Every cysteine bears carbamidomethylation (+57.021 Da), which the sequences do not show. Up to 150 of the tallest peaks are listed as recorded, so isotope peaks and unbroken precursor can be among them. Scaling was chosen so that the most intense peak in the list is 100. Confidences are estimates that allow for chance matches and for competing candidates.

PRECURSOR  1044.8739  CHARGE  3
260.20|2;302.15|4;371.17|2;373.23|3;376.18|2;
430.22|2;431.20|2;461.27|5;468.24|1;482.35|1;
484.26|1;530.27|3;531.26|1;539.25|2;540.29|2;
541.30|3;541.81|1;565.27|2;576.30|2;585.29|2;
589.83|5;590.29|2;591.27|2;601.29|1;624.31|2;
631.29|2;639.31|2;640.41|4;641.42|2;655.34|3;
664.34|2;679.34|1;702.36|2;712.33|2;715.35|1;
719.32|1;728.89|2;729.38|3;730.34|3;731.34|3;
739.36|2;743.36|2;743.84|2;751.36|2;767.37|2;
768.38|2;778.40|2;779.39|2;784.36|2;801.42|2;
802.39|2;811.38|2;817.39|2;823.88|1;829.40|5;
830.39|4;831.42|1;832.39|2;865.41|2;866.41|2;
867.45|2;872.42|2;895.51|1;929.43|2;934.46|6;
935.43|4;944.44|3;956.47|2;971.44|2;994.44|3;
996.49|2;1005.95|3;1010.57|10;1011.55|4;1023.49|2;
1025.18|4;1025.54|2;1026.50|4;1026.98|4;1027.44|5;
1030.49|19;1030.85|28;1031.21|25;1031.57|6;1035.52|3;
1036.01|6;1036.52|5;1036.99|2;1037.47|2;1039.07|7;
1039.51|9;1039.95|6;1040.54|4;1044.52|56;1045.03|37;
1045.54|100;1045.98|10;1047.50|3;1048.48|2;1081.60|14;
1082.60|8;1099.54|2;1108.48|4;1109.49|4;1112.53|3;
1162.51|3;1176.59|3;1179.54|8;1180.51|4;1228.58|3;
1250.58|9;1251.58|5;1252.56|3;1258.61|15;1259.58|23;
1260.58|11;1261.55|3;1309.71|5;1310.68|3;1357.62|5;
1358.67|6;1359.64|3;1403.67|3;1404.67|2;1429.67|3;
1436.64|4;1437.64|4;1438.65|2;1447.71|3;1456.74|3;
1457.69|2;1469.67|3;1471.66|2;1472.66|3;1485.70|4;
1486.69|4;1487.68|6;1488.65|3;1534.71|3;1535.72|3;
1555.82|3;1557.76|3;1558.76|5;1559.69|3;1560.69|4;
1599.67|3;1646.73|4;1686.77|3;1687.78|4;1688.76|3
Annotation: nothing assigned
Leading candidate: no peptide assigned
Precursor neutral mass: 3131.600 Da

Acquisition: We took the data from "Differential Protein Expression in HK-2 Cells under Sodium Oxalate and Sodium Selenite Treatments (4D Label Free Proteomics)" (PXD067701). Taxon: Homo sapiens. The protein sample was treated with trypsin for digestion. The measurements used Q Exactive as the mass spectrometer and HCD for fragmentation.